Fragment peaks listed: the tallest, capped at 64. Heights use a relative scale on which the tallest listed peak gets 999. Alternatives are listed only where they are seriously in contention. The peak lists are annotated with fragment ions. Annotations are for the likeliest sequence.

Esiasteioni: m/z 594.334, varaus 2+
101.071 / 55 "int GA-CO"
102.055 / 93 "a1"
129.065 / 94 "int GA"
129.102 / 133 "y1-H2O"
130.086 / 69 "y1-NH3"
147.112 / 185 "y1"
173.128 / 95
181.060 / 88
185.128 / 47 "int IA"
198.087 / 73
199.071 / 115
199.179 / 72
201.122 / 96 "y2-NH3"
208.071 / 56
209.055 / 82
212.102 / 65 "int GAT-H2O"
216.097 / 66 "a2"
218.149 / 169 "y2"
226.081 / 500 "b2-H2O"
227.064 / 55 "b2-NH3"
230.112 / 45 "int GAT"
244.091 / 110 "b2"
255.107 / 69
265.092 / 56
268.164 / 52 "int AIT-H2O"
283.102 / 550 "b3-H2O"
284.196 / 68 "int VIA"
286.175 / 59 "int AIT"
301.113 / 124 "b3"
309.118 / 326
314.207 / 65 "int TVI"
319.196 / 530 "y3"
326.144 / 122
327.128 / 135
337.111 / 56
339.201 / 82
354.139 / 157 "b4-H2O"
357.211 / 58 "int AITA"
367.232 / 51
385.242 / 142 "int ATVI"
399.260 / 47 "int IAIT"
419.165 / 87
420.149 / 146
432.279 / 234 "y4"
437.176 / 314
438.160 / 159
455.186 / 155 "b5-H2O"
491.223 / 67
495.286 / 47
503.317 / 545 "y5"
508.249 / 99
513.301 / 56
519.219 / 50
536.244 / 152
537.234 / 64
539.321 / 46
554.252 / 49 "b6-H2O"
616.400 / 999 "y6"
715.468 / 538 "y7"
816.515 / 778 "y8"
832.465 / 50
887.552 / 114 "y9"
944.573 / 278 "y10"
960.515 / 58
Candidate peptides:
1. ENGATVIAITAK (confident, 99%)
PTMs: none
Molecular formula: C51H90N14O18
Matched intensity: 72%
Bonds covered: 10 of 11
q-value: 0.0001
Source protein: HTH-type transcriptional regulator HexR (VC_1148, Q9KSV8)
Location: 200-211
Species: Vibrio cholerae
Neutral mass: 1186.653 Da

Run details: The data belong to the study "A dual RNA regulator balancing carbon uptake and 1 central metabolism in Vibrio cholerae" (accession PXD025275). Sample source (organism): Vibrio cholerae O1 biovar El Tor str. N16961. The protease here was trypsin. Instrument and fragmentation method: Q Exactive Plus, HCD.